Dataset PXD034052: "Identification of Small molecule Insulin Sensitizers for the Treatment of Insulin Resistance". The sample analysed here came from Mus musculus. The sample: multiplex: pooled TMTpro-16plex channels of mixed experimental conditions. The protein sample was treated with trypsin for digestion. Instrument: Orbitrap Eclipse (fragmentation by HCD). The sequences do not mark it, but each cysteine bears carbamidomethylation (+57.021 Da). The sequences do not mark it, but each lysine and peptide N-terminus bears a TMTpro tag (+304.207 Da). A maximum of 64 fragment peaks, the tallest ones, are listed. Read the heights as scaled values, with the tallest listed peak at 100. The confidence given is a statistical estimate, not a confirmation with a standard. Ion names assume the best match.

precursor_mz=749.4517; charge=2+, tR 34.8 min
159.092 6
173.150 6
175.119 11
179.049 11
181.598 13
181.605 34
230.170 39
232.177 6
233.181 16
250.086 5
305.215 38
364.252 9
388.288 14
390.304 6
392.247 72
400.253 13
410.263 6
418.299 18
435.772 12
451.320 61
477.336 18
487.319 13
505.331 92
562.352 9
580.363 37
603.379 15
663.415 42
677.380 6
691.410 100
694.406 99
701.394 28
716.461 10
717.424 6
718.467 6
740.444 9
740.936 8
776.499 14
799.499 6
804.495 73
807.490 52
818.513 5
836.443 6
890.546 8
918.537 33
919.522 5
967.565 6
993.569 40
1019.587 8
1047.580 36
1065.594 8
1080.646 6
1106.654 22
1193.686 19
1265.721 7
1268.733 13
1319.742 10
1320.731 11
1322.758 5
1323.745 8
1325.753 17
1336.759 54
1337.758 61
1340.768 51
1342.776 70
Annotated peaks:
| m/z | ion |
|---|---|
| 451.320 | y(1)+ |
| 580.363 | y(2)+ |
| 694.406 | y(3)+ |
| 807.490 | y(4)+ |
| 993.569 | y(5)+ |
| 1106.654 | y(6)+ |
| 392.247 | b(1)+ |
| 505.331 | b(2)+ |
| 691.410 | b(3)+ |
| 804.495 | b(4)+ |
| 918.537 | b(5)+ |
| 1047.580 | b(6)+ |
| 562.352 | y(2)-H2O+ |
| 677.380 | y(3)-NH3+ |
| 487.319 | b(2)-H2O+ |
| 364.252 | a(1)+ |
| 477.336 | a(2)+ |
| 663.415 | a(3)+ |
| 776.499 | a(4)+ |
| 890.546 | a(5)+ |
| 1019.587 | a(6)+ |
| 740.444 | p-H2O++ |
| 740.936 | p-NH3++ |
| 159.092 | immonium W |
| 305.215 | whole tag |
Match: SLWINEK [high, 99%]
Mods: only the fixed ones | Calculated mass: 1496.8848 Da | Precursor mass error: +2.7 ppm | Bonds covered: 6 of 6 | Neutral mass: 1496.889 Da | Cleavage: one end was not made by the enzyme